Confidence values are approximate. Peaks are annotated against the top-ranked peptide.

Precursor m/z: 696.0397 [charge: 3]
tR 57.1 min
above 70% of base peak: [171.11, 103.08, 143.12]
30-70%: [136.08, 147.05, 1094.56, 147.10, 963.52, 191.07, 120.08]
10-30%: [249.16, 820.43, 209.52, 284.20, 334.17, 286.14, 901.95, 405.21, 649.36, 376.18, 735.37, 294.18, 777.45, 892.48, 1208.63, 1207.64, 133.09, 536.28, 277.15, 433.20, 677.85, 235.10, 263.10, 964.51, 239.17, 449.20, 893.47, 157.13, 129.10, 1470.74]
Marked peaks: Imm-F = 120.08, y(1)-H2O = 129.10, Imm-Y = 136.08, a(2) = 143.12, b(2) = 171.11, int DF = 263.10, y(2)-NH3 = 277.15, b(3) = 284.20, int GID = 286.14, y(2) = 294.18, int LYG = 334.17, int IDF = 376.18, y(3)-NH3 = 405.21, int GIDF = 433.20, int YGID = 449.20, y(4) = 536.28, y(5) = 649.36, y(11)^2+ = 677.85, y(12)^2+ = 735.37, y(6) = 777.45, y(14)^2+ = 820.43, y(7) = 892.48, y(15)^2+ = 901.95, y(8) = 963.52, y(9) = 1094.56, y(10) = 1207.64
Match: VALYGIDFLMADKLNQFK (99%)
Chemical formula: C98H152N22O26S
Theoretical neutral mass: 2085.0969 Da
Intensity explained: 64%
Bond coverage: 13 of 17
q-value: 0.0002
Order not shown by the fragments: V1-A2, G5-I6, N15-Q16, F17-K18

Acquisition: Protease: trypsin. Spectra from Q Exactive HF.